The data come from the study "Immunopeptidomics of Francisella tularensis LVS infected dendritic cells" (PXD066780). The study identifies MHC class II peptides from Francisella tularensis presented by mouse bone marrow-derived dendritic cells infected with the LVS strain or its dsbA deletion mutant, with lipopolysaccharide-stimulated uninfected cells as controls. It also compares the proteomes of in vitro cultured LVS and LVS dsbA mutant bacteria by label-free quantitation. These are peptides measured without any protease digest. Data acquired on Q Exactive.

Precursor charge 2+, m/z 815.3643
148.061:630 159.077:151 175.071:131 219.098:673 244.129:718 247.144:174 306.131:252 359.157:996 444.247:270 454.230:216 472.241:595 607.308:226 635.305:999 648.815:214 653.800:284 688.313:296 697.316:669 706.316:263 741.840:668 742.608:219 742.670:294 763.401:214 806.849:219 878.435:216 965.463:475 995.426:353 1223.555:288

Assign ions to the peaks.
y1 148.061
y2 219.098
y3 306.131
y10 995.426
b2 244.129
b3 359.157
b4 472.241
b5 635.305
b6 763.401
b7 878.435
b8 965.463
b11 1223.555
b13++ 706.316
b14++ 741.840
b4-H2O 454.230
b12-H2O++ 653.800
b13-H2O++ 697.316
a4 444.247
a5 607.308
prec-NH3++ 806.849
internal-SA 159.077
internal-SS 175.071

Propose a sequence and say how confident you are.
KDDLYKDSSGNTSAE [firm]

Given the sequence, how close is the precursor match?
Referenced to the computed m/z of 815.3656, the error is -1.5 ppm.

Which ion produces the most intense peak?
At m/z 635.305 the ion is b5, which denotes the first 5 residues (KDDLY), charge 1+.